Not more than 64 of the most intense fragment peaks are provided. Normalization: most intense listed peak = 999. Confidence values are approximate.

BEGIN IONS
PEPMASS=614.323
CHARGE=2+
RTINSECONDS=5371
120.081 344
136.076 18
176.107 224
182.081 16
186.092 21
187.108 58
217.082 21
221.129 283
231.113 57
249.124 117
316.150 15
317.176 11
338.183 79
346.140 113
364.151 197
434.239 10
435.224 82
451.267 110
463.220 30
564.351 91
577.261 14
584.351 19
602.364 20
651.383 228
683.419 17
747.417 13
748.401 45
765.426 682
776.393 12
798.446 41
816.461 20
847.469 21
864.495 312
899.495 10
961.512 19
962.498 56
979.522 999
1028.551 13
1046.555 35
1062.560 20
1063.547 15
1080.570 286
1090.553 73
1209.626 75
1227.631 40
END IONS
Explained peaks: 182.08 y(1), 338.18 y(2), 451.27 y(3), 564.35 y(4), 651.38 y(5), 765.43 y(6), 864.50 y(7), 979.52 y(8), 1080.57 y(9), 249.12 b(2), 364.15 b(3), 463.22 b(4), 577.26 b(5), 1046.56 b(9), 434.24 y(3)-NH3, 747.42 y(6)-H2O, 748.40 y(6)-NH3, 847.47 y(7)-NH3, 961.51 y(8)-H2O, 962.50 y(8)-NH3, 1062.56 y(9)-H2O, 1063.55 y(9)-NH3, 231.11 b(2)-H2O, 346.14 b(3)-H2O, 1028.55 b(9)-H2O, 221.13 a(2), 435.22 a(4), 1227.63 parent, 217.08 internal TD, 316.15 internal TDV, 120.08 F immonium, 136.08 Y immonium
Possible peptides:
1. FTDVNSILRY: high, 99%
Modifications: none
Molecular formula: C56H86N14O17
Theoretical neutral mass: 1226.6295 Da
Share of listed intensity explained: 88%
Cleavages seen: 9 of 9
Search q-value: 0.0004
Order not shown by the fragments: none

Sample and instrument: The biological material was derived from Homo sapiens. Recorded for this sample: material: primary tumor tissue (colon); clinical group: colorectal adenocarcinoma; extract: HLA class I peptides (W6/32 immunoprecipitation). Peptides analyzed as is, no protease digest. Spectra were acquired on Orbitrap Ascend.